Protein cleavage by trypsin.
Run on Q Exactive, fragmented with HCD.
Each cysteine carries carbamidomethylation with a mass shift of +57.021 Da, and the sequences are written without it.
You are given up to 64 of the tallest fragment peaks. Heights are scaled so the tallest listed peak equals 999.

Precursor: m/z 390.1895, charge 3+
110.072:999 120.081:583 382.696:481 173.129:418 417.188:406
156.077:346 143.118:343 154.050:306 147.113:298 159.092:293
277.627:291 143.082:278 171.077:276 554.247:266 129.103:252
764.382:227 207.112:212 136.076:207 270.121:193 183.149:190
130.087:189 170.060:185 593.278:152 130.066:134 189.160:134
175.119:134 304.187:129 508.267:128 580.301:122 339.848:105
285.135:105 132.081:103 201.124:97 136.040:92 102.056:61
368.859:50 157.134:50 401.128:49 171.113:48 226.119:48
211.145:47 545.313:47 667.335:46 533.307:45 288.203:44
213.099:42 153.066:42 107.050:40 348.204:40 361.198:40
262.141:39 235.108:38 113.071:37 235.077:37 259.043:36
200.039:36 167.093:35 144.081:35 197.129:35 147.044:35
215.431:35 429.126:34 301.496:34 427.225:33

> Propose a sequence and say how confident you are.
SM(+15.99)GLPLHFGGH 0.99

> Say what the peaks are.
[(156.077, "y1"), (213.099, "y2"), (270.121, "y3"), (417.188, "y4"), (554.247, "y5"), (277.627, "y5²⁺"), (667.335, "y6"), (764.382, "y7"), (382.696, "y7²⁺"), (235.077, "b2"), (171.077, "b2-CH4SO"), (368.859, "precursor-CH4SO³⁺"), (348.204, "internal-PLH"), (110.072, "immonium H"), (120.081, "immonium F")]

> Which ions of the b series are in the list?
b2.

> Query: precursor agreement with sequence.
Compared with the calculated m/z (390.1904), the error amounts to -2.4 ppm.

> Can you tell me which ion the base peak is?
m/z: 110.072 | Ion: immonium H | Description: the immonium ion of histidine

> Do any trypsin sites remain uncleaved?
Missed sites: 0.